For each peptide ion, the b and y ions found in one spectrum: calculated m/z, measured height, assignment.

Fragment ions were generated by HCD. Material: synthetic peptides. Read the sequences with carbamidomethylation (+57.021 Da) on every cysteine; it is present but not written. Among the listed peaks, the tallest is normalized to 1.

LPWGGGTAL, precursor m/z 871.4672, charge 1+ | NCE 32
(203.139 0.09) "y2" | (211.144 0.57) "b2" | (397.223 0.39) "b3" | (454.245 0.24) "b4" | (475.251 0.16) "y6" | (511.266 0.16) "b5" | (568.288 0.13) "b6" | (661.330 0.21) "y7" | (669.336 0.14) "b7" | (740.373 0.42) "b8"
(758.383 1.00) "y8"

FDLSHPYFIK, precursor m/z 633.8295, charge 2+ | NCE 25
(147.113 0.40) "y1" | (260.197 0.15) "y2" | (263.103 0.39) "b2" | (376.187 0.17) "b3" | (402.724 0.13) "y6++" | (407.265 0.10) "y3" | (430.701 0.01) "b7++" | (446.240 0.13) "y7++" | (463.219 0.10) "b4" | (502.782 0.91) "y8++"
(504.235 0.05) "b8++" | (560.295 0.38) "y9++" | (570.329 0.07) "y4" | (600.278 0.42) "b5" | (667.381 1.00) "y5" | (697.330 0.02) "b6" | (804.440 0.37) "y6" | (860.394 0.09) "b7" | (891.472 0.47) "y7" | (1004.556 0.21) "y8"
(1007.462 0.29) "b8" | (1119.583 0.06) "y9" | (1120.546 0.37) "b9"

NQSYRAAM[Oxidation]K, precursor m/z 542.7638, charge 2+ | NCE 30
(147.113 0.38) "y1" | (243.109 0.56) "b2" | (294.148 0.17) "y2" | (330.141 0.08) "b3" | (396.193 0.04) "b7++" | (421.713 0.03) "y7++" | (436.222 0.05) "y4" | (469.711 0.05) "b8++" | (485.742 0.25) "y8++" | (592.324 0.03) "y5"
(649.305 0.03) "b5" | (720.342 0.03) "b6" | (755.387 0.23) "y6" | (791.379 0.25) "b7" | (842.419 1.00) "y7" | (938.415 0.18) "b8"

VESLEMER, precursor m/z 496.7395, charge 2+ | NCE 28
(175.119 0.03) "y1" | (229.118 0.36) "b2" | (304.162 0.02) "y2" | (316.150 0.06) "b3" | (435.202 0.09) "y3" | (564.245 0.19) "y4" | (677.329 0.11) "y5" | (764.361 1.00) "y6" | (893.403 0.22) "y7"

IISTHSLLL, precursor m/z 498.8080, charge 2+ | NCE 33
(132.102 0.50) "y1" | (227.175 0.40) "b2" | (245.186 0.36) "y2" | (314.207 0.03) "b3" | (320.177 0.10) "b6++" | (433.261 0.11) "b8++" | (442.266 0.34) "y8++" | (552.314 0.11) "b5" | (582.361 0.15) "y5" | (639.346 1.00) "b6"
(683.409 0.05) "y6" | (752.430 0.79) "b7" | (770.441 0.77) "y7" | (865.514 0.27) "b8" | (883.525 0.24) "y8"

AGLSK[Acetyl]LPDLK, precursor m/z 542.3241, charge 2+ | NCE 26
(129.066 0.04) "b2" | (147.113 0.09) "y1" | (242.150 0.18) "b3" | (260.197 0.35) "y2" | (329.182 0.09) "b4" | (375.224 0.04) "y3" | (378.237 0.02) "y6++" | (421.753 0.31) "y7++" | (472.277 0.78) "y4" | (478.295 0.38) "y8++"
(499.287 0.12) "b5" | (506.806 0.07) "y9++" | (585.361 0.48) "y5" | (612.372 0.18) "b6" | (755.466 0.37) "y6" | (824.451 0.09) "b8" | (842.498 1.00) "y7" | (937.535 0.04) "b9" | (955.582 0.07) "y8" | (1012.604 0.05) "y9"